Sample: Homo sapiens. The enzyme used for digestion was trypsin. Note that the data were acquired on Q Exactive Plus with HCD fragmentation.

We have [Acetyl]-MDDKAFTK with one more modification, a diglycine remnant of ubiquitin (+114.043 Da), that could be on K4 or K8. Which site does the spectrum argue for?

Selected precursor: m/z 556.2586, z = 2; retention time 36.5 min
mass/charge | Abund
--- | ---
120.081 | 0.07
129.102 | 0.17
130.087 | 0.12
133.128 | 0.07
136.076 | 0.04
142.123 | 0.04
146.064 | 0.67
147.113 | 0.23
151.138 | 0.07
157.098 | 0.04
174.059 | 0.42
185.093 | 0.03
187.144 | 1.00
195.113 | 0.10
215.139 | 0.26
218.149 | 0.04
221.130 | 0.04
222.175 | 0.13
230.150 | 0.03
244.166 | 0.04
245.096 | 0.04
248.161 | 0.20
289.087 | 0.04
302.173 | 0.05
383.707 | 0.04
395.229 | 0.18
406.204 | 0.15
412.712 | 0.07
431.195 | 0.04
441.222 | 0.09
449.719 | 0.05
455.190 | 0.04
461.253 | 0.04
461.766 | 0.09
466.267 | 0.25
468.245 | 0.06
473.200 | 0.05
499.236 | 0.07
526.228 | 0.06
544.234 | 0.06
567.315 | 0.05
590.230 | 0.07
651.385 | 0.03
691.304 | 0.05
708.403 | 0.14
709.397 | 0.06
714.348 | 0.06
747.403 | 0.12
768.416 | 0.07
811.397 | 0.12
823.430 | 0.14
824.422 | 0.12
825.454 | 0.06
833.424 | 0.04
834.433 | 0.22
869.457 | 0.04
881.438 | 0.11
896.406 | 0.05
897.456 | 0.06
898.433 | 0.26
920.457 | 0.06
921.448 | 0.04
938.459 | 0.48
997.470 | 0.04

The site is K4, that is, [Acetyl]-MDDK[GG]AFTK. Localization to K4 is in line with y1 at 147.113, y2 at 248.161 and y4 at 466.267; localization to K8 is not.

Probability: 99%
Labelled peaks:
120.081,F immonium
129.102,y1-H2O
130.087,y1-NH3
146.064,a1
147.113,y1
174.059,b1
230.150,y2-H2O
248.161,y2
289.087,b2
395.229,y3
461.253,int K[GG]AF
466.267,y4
473.200,int DDK[GG]
544.234,int DDK[GG]A
708.403,y5
823.430,y6
920.457,y7-H2O
938.459,y7